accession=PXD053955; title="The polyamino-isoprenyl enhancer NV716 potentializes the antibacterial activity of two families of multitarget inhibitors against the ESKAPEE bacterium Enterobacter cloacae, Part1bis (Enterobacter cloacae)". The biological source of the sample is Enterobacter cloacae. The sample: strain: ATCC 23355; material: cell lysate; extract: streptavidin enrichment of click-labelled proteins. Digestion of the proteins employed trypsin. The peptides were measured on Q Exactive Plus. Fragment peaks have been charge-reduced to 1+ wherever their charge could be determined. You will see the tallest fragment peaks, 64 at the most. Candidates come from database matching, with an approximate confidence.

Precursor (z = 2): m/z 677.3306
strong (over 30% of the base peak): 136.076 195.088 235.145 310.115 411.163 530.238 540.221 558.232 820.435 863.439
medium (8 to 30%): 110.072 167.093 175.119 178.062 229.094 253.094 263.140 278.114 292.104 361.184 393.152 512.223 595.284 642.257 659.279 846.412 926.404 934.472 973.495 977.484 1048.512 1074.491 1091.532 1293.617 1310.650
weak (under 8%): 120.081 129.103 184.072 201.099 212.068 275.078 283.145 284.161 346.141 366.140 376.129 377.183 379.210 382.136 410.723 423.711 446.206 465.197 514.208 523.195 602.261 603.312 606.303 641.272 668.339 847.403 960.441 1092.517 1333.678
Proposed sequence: VYNNPK(carb)YAGER
Confidence in the match: probable, 90%
Mods: carbamylation on K6; Formula: C59H88N18O19; Precursor mass error: -0.5 ppm; Matched intensity: 28%; Backbone bonds with an ion: 6 of 10; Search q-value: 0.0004; Neutral mass: 1352.647 Da
Peak assignments:
| m/z | ion |
|---|---|
| 136.076 | imm(Y) |
| 175.119 | y1 |
| 235.145 | a2 |
| 263.140 | b2 |
| 361.184 | y3 |
| 377.183 | b3 |
| 423.711 | y7-NH3^2 |
| 595.284 | y5 |
| 846.412 | y7-NH3 |
| 863.439 | y7 |
| 977.484 | y8 |
| 1074.491 | y9-NH3 |
| 1091.532 | y9 |